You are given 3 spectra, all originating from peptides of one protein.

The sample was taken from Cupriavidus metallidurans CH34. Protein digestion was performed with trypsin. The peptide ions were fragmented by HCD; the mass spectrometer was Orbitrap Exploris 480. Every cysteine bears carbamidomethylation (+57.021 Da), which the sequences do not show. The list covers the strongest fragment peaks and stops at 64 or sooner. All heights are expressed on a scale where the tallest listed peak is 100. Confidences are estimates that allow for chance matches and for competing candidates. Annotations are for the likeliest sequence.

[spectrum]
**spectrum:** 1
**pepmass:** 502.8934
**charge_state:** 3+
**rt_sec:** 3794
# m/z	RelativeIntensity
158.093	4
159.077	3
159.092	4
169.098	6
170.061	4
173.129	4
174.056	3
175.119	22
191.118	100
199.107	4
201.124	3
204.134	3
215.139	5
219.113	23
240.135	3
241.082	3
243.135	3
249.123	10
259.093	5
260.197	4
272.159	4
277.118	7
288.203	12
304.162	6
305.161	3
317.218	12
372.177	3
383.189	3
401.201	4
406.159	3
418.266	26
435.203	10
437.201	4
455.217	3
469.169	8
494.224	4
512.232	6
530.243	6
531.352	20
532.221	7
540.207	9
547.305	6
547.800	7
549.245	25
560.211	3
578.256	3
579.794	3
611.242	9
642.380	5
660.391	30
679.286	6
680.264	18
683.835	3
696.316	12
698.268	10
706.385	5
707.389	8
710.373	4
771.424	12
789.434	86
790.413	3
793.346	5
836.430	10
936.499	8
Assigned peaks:
y1 +R	175.12
y2 +E	304.16
y3 +M	435.20
y4 +N	549.25
y5 +F	696.32
b4	469.17
b5 +A	540.21
b6 +A	611.24
b7 +S	698.27
y1-NH3	158.09
y4-NH3	532.22
y5-NH3	679.29
b7-H2O	680.26
b8-H2O	793.35
internal ASL	272.16
Candidates, best first:
- DSEHAASLFNMER, 0.99

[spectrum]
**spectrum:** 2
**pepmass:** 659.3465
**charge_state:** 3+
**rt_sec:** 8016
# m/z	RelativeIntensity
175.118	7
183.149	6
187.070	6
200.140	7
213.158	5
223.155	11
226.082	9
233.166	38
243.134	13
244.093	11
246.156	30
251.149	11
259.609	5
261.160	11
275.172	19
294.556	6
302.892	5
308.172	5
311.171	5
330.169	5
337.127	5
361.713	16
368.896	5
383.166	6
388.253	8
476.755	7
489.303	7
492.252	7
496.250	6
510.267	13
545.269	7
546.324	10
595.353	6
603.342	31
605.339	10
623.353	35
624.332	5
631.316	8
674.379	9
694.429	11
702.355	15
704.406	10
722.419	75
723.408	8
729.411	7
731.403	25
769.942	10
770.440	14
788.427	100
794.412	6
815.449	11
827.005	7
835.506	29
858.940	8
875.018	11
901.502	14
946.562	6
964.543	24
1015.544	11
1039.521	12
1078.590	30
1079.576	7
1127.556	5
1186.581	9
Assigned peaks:
y1 +R	175.12
y2 +A	246.16
y6	631.32
y7 +A	702.36
y8 +L	815.45
y9++ +H	476.76
y10 +S	1039.52
y11 +F	1186.58
b2 +FI	261.16
a2	233.17
Candidates, best first:
- FIESLSLFSHLANVGDAR, 0.99

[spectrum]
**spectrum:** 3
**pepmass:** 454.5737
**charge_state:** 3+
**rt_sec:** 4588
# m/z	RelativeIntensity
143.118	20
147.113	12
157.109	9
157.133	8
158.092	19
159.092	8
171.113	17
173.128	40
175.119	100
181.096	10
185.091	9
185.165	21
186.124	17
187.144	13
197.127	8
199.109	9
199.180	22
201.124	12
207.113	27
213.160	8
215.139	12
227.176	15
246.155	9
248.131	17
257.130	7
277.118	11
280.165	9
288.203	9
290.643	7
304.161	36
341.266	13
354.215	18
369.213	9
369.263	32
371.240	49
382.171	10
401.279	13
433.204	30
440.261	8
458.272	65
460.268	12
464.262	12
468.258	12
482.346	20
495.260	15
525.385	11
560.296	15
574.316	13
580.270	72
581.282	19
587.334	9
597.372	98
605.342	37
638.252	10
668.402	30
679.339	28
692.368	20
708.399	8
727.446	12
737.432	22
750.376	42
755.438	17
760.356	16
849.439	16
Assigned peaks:
y1 +R	175.12
y2 +E	304.16
y3 +E	433.20
y4 +F	580.27
y4++	290.64
y5 +V	679.34
y6 +A	750.38
y7 +V	849.44
b2 +IS	201.12
y1-H2O	157.11
y1-NH3	158.09
b5-H2O	495.26
a2	173.13
internal PTVA	369.21
Candidates, best first:
- ISNPTVAVFEER, 0.99

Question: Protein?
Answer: O-Acetylhomoserine sulfhydrylase (metY, Q1LPA6).

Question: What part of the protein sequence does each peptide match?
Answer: DSEHAASLFNMER (55-67), ISNPTVAVFEER (75-86), FIESLSLFSHLANVGDAR (373-390).

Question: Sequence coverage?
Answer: 43 of 450 residues, which is 10%.